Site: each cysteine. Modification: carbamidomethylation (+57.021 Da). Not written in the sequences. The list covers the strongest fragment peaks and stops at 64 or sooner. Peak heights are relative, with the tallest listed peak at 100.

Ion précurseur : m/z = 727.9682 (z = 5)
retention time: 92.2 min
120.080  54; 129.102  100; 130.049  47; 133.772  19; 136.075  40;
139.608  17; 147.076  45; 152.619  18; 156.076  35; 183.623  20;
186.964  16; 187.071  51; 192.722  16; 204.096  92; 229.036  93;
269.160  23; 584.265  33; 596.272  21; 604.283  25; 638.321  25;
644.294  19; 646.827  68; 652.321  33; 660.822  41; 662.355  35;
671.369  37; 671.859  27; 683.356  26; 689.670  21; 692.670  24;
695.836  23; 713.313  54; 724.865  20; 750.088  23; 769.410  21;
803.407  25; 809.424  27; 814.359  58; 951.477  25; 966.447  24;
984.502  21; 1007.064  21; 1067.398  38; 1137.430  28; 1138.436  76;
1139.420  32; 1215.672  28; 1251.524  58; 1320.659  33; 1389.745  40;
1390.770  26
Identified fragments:
814.359  y7
713.313  y6
120.080  imm F
660.822  b11++
136.075  imm Y
156.076  y1
584.265  y5
652.321  b11-NH3++
1320.659  b11
809.424  b14++
951.477  y18-H2O++
604.283  b10++
966.447  y9-H2O
269.160  y2
Sequence: KEDSKLDYNNIPTVVFSHPPIGTVGLTEDEAIH
Estimated probability: 0.90
Chemical formula: C162H251N41O54 | Monoisotopic mass: 3634.8155 Da | Precursor mass error: -3.0 ppm | Bond coverage: 8 of 32 | From protein: Glutathione reductase, mitochondrial (GSR, P00390) | Location: 401-433 | Taxon: Homo sapiens | Observed mass: 3634.805 Da

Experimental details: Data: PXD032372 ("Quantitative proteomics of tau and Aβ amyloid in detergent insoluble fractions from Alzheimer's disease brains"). organism=Homo sapiens. Recorded for this sample: material: frontal cortex; clinical group: Alzheimer's disease. Digestion protease: Lys-N. Instrument: Orbitrap Eclipse, HCD.